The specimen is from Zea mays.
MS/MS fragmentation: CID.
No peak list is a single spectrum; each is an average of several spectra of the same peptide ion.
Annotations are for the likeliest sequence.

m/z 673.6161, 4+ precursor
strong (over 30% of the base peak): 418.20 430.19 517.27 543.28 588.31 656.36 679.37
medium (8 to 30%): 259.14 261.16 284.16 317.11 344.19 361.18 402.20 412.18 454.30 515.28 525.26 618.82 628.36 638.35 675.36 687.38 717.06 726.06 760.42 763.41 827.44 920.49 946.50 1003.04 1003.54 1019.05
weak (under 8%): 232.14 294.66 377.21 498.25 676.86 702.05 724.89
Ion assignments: 232.14 y(2) +GR | 361.18 y(3) +E | 418.20 y(4) +G | 517.27 y(5) +V | 259.14 y(5)++ | 588.31 y(6) +A | 294.66 y(6)++ | 687.38 y(7) +V | 344.19 y(7)++ | 763.41 y(15)++ | 827.44 y(16)++ +Q | 920.49 y(18)++ +SV | 679.37 y(20)+++ +PV | 717.06 y(21)+++ +L | 317.11 b(4) | 430.19 b(5) +I | 543.28 b(6) +L | 656.36 b(7) +L | 946.50 b(19)++ | 1003.04 b(20)++ +I | 412.18 b(5)-H2O | 525.26 b(6)-H2O | 638.35 b(7)-H2O | 402.20 a(5) | 515.28 a(6) | 628.36 a(7) | 284.16 PVS internal | 1003.54 b(20)++ iso1
Leading candidate: SDGGILLPVSVQTRPQGGEIVAVGEGR
Conf.: very high, 99%
Mods: none; Calculated mass: 2690.4351 Da; Intensity explained: 86%; Residues the ladder does not order: S1-G4, P8-V9, S10-V11, T13-E19, G26-R27